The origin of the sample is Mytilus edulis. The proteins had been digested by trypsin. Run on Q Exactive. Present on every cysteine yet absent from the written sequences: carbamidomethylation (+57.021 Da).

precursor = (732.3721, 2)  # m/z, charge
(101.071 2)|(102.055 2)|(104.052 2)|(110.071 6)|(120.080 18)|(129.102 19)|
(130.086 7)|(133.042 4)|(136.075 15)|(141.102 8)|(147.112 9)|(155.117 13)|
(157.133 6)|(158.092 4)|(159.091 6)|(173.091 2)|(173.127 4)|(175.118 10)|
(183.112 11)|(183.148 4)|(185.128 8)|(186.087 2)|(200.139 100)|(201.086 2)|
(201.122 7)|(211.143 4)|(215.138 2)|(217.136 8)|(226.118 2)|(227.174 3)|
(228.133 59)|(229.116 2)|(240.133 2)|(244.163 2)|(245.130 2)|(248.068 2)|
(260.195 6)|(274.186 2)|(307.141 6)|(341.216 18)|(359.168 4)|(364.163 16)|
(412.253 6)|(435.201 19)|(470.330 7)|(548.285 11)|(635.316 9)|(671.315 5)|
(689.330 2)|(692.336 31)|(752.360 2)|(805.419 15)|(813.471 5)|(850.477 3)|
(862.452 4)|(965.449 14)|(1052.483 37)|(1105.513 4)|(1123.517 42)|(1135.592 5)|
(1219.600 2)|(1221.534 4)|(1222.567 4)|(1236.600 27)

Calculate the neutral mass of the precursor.
Take the m/z, subtract 1.00728, multiply what remains by 2, and you get 1462.730 Da.

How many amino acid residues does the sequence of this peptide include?
Residue count: 14.

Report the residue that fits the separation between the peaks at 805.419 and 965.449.
The interval measures 160.030 and matches cysteine (C) with carbamidomethylation, residue mass 160.031.

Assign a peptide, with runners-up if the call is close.
NIIASCLGSLAGCK
Match probability: 99%

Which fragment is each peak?
129.10 (y_1-18), 130.09 (y_1-17), 133.04 (imm C(cam)), 147.11 (y_1), 157.13 (internal-IA-28), 173.13 (internal-SL-28), 183.11 (internal-SL-18), 185.13 (internal-IA), 200.14 (a_2), 201.12 (internal-SL), 227.17 (internal-II), 228.13 (b_2), 248.07 (internal-SC), 307.14 (y_2), 341.22 (b_3), 364.16 (y_3), 412.25 (b_4), 435.20 (y_4), 548.29 (y_5), 635.32 (y_6), 692.34 (y_7), 805.42 (y_8), 965.45 (y_9), 1052.48 (y_10), 1105.51 (y_11-18), 1123.52 (y_11), 1236.60 (y_12)

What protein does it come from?
BHMT (MEDL_26446, A0A8S3RSF6), residues 73 to 86 (shared; other genes: 1).

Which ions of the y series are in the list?
y1, y2, y3, y4, y5, y6, y7, y8, y9, y10, y11 and y12.

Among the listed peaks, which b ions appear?
b2, b3 and b4.